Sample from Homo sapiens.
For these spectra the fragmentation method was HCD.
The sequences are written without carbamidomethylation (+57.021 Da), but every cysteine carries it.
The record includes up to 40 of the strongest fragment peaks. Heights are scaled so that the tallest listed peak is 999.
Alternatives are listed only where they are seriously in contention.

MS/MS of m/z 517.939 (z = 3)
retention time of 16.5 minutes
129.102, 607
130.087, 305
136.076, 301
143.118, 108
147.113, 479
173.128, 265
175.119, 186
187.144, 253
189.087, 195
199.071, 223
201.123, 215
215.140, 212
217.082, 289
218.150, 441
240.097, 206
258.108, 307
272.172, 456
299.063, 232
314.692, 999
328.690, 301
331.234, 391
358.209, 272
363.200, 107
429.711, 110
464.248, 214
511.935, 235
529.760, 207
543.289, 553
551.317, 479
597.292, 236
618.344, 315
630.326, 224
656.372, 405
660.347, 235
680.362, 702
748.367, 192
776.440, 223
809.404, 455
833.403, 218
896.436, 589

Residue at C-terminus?
K, lysine.

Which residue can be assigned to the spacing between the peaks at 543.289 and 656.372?
The step is 113.083; leucine or isoleucine (L/I) has residue mass 113.084 and matches it.

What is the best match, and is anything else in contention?
RKEELSEEGYLAK
Probability: 0.99

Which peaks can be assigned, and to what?
129.102 (y1-H2O); 130.087 (y1-NH3); 136.076 (imm(Y)); 147.113 (y1); 189.087 (int. SE-CO); 199.071 (int. SE-H2O); 201.123 (y2-NH3); 217.082 (int. SE); 218.150 (y2); 328.690 (b5++); 331.234 (y3); 363.200 (b6-H2O++); 511.935 (prec-H2O+++); 529.760 (b9++); 543.289 (b4); 551.317 (y5); 656.372 (b5); 680.362 (y6); 809.404 (y7); 896.436 (y8)

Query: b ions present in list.
b4, b5 and b9.